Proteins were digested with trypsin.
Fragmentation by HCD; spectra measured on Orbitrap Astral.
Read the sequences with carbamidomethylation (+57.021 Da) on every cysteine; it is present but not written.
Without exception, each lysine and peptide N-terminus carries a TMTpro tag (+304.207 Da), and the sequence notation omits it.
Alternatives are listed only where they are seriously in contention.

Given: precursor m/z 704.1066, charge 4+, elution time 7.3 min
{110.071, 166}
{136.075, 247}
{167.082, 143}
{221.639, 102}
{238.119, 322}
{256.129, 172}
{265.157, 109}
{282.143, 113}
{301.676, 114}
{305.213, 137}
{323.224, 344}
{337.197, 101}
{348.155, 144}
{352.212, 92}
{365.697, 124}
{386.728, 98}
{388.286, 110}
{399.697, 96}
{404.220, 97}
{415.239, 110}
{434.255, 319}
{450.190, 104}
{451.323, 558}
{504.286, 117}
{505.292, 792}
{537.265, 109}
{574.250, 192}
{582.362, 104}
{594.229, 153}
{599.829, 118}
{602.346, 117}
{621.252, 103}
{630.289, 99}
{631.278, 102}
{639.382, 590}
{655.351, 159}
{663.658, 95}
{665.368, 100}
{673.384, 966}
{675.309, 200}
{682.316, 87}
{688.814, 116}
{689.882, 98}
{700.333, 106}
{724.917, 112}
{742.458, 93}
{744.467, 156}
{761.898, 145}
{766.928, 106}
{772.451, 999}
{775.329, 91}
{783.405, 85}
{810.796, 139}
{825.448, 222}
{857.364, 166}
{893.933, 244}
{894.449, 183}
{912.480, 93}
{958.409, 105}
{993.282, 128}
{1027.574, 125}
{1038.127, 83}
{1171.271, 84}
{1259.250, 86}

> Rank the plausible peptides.
EAPAVPSAPPSYEEATSGEGMK 99%

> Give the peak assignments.
451.323 = y1; 582.362 = y2; 639.382 = y3; 825.448 = y5; 912.480 = y6; 893.933 = y14++; 434.255 = b1; 505.292 = b2; 602.346 = b3; 673.384 = b4; 772.451 = b5; 1027.574 = b8; 404.220 = y5-H2O++; 238.119 = internal PSA-H2O; 256.129 = internal PSA; 282.143 = internal PPS; 348.155 = internal PSY; 537.265 = internal PSAPPS; 574.250 = internal PPSYE; 136.075 = imm Y; 305.213 = intact tag